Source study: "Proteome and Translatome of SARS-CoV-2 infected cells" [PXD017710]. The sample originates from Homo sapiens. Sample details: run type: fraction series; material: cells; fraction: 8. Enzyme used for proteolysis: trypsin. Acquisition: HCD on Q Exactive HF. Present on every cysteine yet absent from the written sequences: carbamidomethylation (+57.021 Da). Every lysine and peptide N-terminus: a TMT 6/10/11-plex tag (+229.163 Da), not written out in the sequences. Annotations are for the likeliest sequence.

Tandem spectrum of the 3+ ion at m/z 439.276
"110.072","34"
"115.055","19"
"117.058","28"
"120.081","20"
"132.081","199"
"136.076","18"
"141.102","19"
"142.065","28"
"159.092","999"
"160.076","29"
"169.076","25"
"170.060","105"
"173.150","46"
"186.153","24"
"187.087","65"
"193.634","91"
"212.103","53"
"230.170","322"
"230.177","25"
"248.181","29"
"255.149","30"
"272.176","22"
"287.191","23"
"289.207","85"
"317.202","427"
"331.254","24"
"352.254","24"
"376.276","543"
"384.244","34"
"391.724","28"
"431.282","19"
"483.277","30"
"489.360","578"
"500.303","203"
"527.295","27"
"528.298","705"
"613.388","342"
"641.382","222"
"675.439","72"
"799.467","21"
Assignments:
- immonium W, 159.09
- int(PN), 212.10
- whole tag, 230.17
- a(1), 289.21
- b(1), 317.20
- y(1), 376.28
- y(2), 489.36
- int(NLWL), 527.30
- b(3), 528.30
- a(4), 613.39
- b(4), 641.38
- y(3), 675.44
Candidates:
1) SPNLWLK: 99%
PTMs: only the fixed ones | Molecular formula: C57[13C]8H104N12[15N]2O14 | Theoretical neutral mass: 1314.8066 Da | Explained intensity: 78% | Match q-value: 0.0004 | Protein: DNA-dependent protein kinase catalytic subunit (PRKDC, P78527) | Protein positions: 1203-1209 | Residues whose order the peaks leave open: P2-N3